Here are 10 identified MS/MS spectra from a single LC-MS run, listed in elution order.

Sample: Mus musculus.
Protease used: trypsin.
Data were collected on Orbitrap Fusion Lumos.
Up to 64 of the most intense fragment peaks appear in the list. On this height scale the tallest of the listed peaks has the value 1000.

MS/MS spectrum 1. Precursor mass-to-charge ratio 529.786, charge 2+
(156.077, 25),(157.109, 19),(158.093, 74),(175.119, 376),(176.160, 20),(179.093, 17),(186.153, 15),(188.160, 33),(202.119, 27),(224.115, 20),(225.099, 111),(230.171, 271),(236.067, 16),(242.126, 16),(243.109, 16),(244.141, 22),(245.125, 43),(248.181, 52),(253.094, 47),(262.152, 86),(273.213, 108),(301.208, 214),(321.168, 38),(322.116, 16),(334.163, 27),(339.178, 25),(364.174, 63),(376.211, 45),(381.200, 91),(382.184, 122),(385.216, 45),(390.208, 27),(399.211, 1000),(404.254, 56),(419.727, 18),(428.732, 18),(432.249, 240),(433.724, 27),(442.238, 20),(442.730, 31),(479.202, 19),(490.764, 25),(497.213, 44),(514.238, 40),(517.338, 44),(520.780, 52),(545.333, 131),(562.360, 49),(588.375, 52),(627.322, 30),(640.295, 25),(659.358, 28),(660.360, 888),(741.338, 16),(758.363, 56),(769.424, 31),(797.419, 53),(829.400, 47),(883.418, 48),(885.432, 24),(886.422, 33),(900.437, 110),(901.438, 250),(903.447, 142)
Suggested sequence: (+229.16)-AMLDHSR
Confidence: 0.99
Not ruled out: none found
Fragment matches:
m/z 157.109: y1-H2O
m/z 158.093: y1-NH3
m/z 175.119: y1
m/z 225.099: internal HS
m/z 230.171: cleaved tag
m/z 244.141: y2-H2O
m/z 245.125: y2-NH3
m/z 253.094: internal DH
m/z 262.152: y2
m/z 273.213: a1
m/z 301.208: b1
m/z 381.200: y3-H2O
m/z 382.184: y3-NH3
m/z 390.208: b5-H2O²⁺
m/z 399.211: y3
m/z 404.254: a2
m/z 432.249: b2
m/z 433.724: b6-H2O²⁺
m/z 442.730: b6²⁺
m/z 497.213: y4-NH3
m/z 514.238: y4
m/z 517.338: a3
m/z 520.780: parent-H2O²⁺
m/z 545.333: b3
m/z 627.322: y5
m/z 660.360: b4
m/z 741.338: y6-NH3
m/z 758.363: y6
m/z 769.424: a5
m/z 797.419: b5

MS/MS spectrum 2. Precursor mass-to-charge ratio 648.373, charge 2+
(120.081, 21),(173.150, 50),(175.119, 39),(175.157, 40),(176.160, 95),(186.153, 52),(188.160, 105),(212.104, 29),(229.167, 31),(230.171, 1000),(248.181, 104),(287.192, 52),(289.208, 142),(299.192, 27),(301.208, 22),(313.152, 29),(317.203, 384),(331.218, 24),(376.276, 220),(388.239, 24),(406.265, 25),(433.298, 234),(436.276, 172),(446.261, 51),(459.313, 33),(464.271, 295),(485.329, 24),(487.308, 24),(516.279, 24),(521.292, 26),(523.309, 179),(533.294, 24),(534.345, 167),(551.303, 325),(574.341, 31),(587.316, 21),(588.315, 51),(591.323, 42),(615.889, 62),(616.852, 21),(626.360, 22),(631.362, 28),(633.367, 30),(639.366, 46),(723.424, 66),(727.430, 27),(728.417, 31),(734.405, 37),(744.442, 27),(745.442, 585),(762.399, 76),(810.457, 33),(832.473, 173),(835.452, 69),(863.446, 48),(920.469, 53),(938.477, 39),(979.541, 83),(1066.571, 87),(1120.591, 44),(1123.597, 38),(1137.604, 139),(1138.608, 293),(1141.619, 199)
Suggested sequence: (+229.16)-SFSPNTGK(+229.16)
Confidence: 0.99
Not ruled out: none found
Fragment matches:
m/z 120.081: imm F
m/z 212.104: internal PN
m/z 230.171: cleaved tag
m/z 289.208: a1
m/z 313.152: internal PNT
m/z 317.203: b1
m/z 376.276: y1
m/z 433.298: y2
m/z 436.276: a2
m/z 446.261: b2-H2O
m/z 464.271: b2
m/z 523.309: a3
m/z 533.294: b3-H2O
m/z 534.345: y3
m/z 551.303: b3
m/z 631.362: y4-NH3
m/z 639.366: parent-H2O²⁺
m/z 727.430: y5-H2O
m/z 728.417: y5-NH3
m/z 734.405: a5
m/z 745.442: y5
m/z 762.399: b5
m/z 832.473: y6
m/z 835.452: a6
m/z 863.446: b6
m/z 920.469: b7
m/z 979.541: y7

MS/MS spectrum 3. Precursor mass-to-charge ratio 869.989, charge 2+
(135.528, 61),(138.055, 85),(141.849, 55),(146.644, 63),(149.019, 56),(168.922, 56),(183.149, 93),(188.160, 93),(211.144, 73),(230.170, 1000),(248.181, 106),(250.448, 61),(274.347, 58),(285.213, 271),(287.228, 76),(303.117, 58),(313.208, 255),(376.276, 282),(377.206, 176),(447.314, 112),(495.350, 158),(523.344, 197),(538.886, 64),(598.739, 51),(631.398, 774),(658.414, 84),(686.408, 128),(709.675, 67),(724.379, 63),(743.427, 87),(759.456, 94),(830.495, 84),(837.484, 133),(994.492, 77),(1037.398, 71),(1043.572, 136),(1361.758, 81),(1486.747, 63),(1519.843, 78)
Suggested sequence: (+229.16)-M(+15.99)PIYGTAQPSAK(+229.16) with an M+1 precursor
Confidence: 0.99
Not ruled out: none found
Fragment matches:
m/z 230.170: cleaved tag
m/z 376.276: y1
m/z 377.206: b1
m/z 447.314: y2
m/z 523.344: b3-CH4SO
m/z 631.398: y4
m/z 686.408: b4-CH4SO
m/z 743.427: b5-CH4SO
m/z 759.456: y5
m/z 830.495: y6
m/z 837.484: parent-CH4SO²⁺
m/z 1043.572: b8-CH4SO
m/z 1361.758: y11

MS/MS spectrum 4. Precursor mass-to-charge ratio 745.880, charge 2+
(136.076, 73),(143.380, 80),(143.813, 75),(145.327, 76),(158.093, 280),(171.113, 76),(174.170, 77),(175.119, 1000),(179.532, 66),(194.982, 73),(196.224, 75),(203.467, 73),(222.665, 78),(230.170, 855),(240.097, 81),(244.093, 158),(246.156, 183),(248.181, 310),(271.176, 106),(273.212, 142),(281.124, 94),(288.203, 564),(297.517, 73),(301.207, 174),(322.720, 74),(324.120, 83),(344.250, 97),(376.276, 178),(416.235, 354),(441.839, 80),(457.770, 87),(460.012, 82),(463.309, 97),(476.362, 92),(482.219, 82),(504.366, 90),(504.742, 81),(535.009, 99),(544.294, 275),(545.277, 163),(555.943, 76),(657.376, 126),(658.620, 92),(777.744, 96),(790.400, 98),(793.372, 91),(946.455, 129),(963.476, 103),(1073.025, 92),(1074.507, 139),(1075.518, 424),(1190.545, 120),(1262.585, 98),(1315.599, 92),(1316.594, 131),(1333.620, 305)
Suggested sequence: (+229.16)-ADQLC(+57.02)Q(+0.98)QELR
Confidence: 0.90
Not ruled out: (+229.16)-ADQLC(+57.02)QQ(+0.98)ELR, probability 0.10
Too few site-determining ions to place the modification firmly.
Fragment matches (top candidate):
m/z 158.093: y1-NH3
m/z 175.119: y1
m/z 230.170: cleaved tag
m/z 244.093: internal DQ
m/z 271.176: y2-NH3
m/z 273.212: a1
m/z 288.203: y2
m/z 301.207: b1
m/z 416.235: b2
m/z 544.294: b3
m/z 657.376: b4
m/z 946.455: b6
m/z 1074.507: b7
m/z 1075.518: y8
m/z 1190.545: y9

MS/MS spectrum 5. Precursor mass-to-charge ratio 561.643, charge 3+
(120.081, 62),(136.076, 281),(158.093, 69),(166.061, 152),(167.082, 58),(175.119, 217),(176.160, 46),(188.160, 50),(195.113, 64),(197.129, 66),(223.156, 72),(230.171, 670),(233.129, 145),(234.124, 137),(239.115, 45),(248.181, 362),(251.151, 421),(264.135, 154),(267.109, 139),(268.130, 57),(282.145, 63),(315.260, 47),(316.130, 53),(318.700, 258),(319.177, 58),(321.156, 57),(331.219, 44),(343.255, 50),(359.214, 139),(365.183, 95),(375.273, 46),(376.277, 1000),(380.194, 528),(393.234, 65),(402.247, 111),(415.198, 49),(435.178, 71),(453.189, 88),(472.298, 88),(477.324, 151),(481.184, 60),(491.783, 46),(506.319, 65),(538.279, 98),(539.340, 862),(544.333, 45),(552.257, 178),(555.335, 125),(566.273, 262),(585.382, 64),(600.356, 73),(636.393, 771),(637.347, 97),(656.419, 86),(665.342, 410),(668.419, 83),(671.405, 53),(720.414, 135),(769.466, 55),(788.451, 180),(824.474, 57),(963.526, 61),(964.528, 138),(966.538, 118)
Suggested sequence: IHEWVPPSTPYK(+229.16)
Confidence: 0.99
Not ruled out: none found
Fragment matches:
m/z 136.076: imm Y
m/z 195.113: internal PP
m/z 197.129: internal VP
m/z 223.156: a2
m/z 230.171: cleaved tag
m/z 239.115: internal HE-CO
m/z 251.151: b2
m/z 264.135: internal PPS-H2O
m/z 267.109: internal HE
m/z 282.145: internal PPS
m/z 316.130: internal EW
m/z 318.700: y3²⁺
m/z 376.277: y1
m/z 380.194: b3
m/z 415.198: internal EWV
m/z 435.178: internal HEW-H2O
m/z 453.189: internal HEW
m/z 538.279: a4
m/z 539.340: y2
m/z 552.257: internal HEWV
m/z 566.273: b4
m/z 636.393: y3
m/z 637.347: a5
m/z 665.342: b5
m/z 720.414: y4-NH3
m/z 824.474: y5

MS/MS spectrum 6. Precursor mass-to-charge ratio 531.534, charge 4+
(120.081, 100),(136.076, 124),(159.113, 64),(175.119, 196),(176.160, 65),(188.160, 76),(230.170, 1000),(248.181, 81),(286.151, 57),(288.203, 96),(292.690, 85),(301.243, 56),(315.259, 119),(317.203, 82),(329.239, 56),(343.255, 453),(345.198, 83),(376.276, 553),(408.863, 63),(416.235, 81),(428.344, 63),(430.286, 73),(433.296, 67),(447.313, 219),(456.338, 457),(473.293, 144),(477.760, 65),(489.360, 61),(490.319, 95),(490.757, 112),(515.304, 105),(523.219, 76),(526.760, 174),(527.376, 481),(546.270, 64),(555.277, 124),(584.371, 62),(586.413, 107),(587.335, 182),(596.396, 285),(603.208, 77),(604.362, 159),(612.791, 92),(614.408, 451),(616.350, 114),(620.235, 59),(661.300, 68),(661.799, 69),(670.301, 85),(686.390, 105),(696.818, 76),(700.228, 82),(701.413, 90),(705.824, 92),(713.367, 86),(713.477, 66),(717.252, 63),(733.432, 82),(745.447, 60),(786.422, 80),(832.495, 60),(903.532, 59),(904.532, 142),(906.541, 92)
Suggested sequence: (+229.16)-LIASVADDEAAVPNNK(+229.16) and a calcium ion in place of two protons (+37.947 Da), position not fixed by the fragments
Confidence: 0.90
Not ruled out: none found
Fragment matches:
m/z 230.170: cleaved tag
m/z 315.259: a1
m/z 343.255: b1
m/z 376.276: y1
m/z 428.344: a2
m/z 456.338: b2
m/z 473.293: y2-NH3
m/z 490.319: y2
m/z 527.376: b3
m/z 546.270: y8-H2O²⁺
m/z 555.277: y8²⁺
m/z 586.413: a4
m/z 587.335: y3-NH3
m/z 596.396: b4-H2O
m/z 604.362: y3
m/z 612.791: y9²⁺
m/z 614.408: b4
m/z 661.300: y10-H2O²⁺
m/z 661.799: y10-H2O²⁺ isotope
m/z 670.301: y10²⁺
m/z 696.818: y11-H2O²⁺
m/z 701.413: y4
m/z 705.824: y11²⁺
m/z 713.477: b5

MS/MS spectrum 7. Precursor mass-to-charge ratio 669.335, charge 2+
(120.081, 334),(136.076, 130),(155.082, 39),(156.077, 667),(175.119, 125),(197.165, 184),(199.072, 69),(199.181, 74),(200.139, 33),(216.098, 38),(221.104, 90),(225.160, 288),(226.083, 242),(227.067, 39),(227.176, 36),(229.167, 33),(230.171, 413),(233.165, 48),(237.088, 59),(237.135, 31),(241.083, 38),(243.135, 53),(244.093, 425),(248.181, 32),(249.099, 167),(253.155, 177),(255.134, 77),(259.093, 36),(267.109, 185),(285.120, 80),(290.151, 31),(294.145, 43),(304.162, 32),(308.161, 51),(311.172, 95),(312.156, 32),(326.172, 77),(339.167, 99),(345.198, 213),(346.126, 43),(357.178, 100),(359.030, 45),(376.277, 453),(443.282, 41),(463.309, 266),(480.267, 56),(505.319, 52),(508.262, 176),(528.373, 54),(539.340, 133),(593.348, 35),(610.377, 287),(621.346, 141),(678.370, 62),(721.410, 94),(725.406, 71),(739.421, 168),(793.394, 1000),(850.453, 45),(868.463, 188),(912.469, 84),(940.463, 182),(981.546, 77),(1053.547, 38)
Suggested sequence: (+229.16)-DYLGDFIEH
Confidence: 0.99
Not ruled out: none found
Fragment matches:
m/z 120.081: imm F
m/z 136.076: imm Y
m/z 156.077: y1
m/z 230.171: cleaved tag
m/z 267.109: y2-H2O
m/z 285.120: y2
m/z 345.198: b1
m/z 480.267: a2
m/z 508.262: b2
m/z 593.348: a3
m/z 621.346: b3
m/z 678.370: b4
m/z 793.394: b5
m/z 912.469: a6
m/z 940.463: b6
m/z 1053.547: b7

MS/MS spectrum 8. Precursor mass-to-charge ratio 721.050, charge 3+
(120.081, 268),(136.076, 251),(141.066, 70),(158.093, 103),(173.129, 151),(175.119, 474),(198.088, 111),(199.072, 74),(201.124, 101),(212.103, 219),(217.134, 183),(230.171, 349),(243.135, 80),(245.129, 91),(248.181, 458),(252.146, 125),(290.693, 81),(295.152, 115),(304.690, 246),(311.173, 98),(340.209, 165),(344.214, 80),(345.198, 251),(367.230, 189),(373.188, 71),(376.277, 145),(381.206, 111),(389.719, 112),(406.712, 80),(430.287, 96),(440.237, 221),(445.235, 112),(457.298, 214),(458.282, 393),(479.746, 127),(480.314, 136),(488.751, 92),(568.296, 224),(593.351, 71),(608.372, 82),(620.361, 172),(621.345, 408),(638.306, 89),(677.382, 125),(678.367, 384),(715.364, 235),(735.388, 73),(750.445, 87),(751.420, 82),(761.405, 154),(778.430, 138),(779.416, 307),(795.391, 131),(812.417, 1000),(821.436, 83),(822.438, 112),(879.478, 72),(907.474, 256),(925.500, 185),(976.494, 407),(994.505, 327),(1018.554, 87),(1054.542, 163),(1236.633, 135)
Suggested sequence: (+229.16)-N(+0.98)LYGTQSLELPFQGAHR
Confidence: 0.95
Not ruled out: none found
Fragment matches:
m/z 120.081: imm F
m/z 136.076: imm Y
m/z 158.093: y1-NH3
m/z 173.129: internal SL-CO
m/z 175.119: y1
m/z 201.124: internal SL
m/z 217.134: internal PF-CO
m/z 230.171: cleaved tag
m/z 243.135: internal LE
m/z 245.129: internal PF
m/z 295.152: y2-NH3
m/z 345.198: b1
m/z 373.188: internal PFQ
m/z 406.712: y7²⁺
m/z 430.287: a2
m/z 440.237: y4
m/z 458.282: b2
m/z 568.296: y5
m/z 593.351: a3
m/z 621.345: b3
m/z 638.306: internal PFQGAH
m/z 678.367: b4
m/z 715.364: y6
m/z 751.420: a5
m/z 761.405: b5-H2O
m/z 779.416: b5
m/z 795.391: y7-NH3
m/z 812.417: y7
m/z 879.478: a6
m/z 907.474: b6
m/z 925.500: y8
m/z 976.494: b7-H2O
m/z 994.505: b7
m/z 1054.542: y9
m/z 1236.633: b9

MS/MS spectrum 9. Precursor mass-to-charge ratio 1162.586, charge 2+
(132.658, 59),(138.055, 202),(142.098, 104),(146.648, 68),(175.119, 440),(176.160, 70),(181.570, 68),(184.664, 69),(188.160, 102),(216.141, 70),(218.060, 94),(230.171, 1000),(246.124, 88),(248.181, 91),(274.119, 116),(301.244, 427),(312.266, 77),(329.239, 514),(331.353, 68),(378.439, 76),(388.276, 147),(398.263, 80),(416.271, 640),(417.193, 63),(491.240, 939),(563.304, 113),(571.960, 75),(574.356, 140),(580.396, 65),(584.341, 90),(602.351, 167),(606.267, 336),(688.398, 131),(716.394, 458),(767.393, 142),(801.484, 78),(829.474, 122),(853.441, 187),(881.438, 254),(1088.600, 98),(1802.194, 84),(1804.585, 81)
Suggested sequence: (+229.16)-VSWNITGTVLASSGDDGC(+57.02)VR with an M+1 precursor
Confidence: 0.90
Not ruled out: none found
Fragment matches:
m/z 175.119: y1
m/z 218.060: internal GC(+57.02)
m/z 230.171: cleaved tag
m/z 246.124: internal SW-CO
m/z 274.119: internal SW
m/z 301.244: a1
m/z 329.239: b1
m/z 388.276: a2
m/z 398.263: b2-H2O
m/z 416.271: b2
m/z 417.193: y3-NH3
m/z 491.240: y4
m/z 574.356: a3
m/z 584.341: b3-H2O
m/z 602.351: b3
m/z 606.267: y5
m/z 688.398: a4
m/z 716.394: b4
m/z 801.484: a5
m/z 829.474: b5
m/z 1088.600: b8

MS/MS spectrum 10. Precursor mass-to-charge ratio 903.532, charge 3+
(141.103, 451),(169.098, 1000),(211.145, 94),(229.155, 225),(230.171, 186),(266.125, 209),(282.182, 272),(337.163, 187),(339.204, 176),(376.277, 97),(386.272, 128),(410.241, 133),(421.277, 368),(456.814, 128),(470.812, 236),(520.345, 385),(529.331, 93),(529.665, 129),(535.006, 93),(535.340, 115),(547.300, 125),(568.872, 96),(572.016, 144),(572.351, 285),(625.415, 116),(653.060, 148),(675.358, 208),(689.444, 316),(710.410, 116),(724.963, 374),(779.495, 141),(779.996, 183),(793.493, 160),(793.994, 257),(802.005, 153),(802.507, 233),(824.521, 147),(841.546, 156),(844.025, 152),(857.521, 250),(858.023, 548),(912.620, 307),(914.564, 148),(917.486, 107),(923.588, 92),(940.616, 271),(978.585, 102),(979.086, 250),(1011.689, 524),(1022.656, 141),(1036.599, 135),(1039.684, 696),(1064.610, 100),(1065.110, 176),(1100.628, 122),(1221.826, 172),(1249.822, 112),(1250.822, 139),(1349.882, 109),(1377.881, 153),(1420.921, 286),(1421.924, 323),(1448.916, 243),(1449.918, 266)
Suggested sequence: (+229.16)-RLTIQVVPIQAHQIEN(+0.98)GALPALP
Confidence: 0.90
Not ruled out: (+229.16)-RLTIQVVPIQAHQ(+0.98)IENGALPALP, probability 0.05
Too few site-determining ions to place the modification firmly.
Fragment matches (top candidate):
m/z 211.145: y2-H2O
m/z 229.155: y2
m/z 230.171: cleaved tag
m/z 282.182: y3-H2O
m/z 337.163: internal QAH
m/z 339.204: internal PIQ
m/z 386.272: b1
m/z 410.241: internal PIQA
m/z 421.277: b5²⁺
m/z 470.812: b6²⁺
m/z 520.345: b7²⁺
m/z 547.300: internal PIQAH
m/z 568.872: b8²⁺
m/z 625.415: b9²⁺
m/z 675.358: internal PIQAHQ
m/z 689.444: b10²⁺
m/z 724.963: b11²⁺
m/z 793.493: b12²⁺
m/z 793.994: b12²⁺ isotope
m/z 824.521: b5-NH3
m/z 841.546: b5
m/z 857.521: b13²⁺
m/z 912.620: a6
m/z 923.588: b6-NH3
m/z 940.616: b6
m/z 978.585: b15²⁺
m/z 1011.689: a7
m/z 1022.656: b7-NH3
m/z 1039.684: b7
m/z 1064.610: b17²⁺
m/z 1065.110: b17²⁺ isotope
m/z 1221.826: a9
m/z 1249.822: b9
m/z 1250.822: b9 isotope
m/z 1349.882: a10
m/z 1377.881: b10
m/z 1420.921: a11
m/z 1421.924: a11 isotope
m/z 1448.916: b11
m/z 1449.918: b11 isotope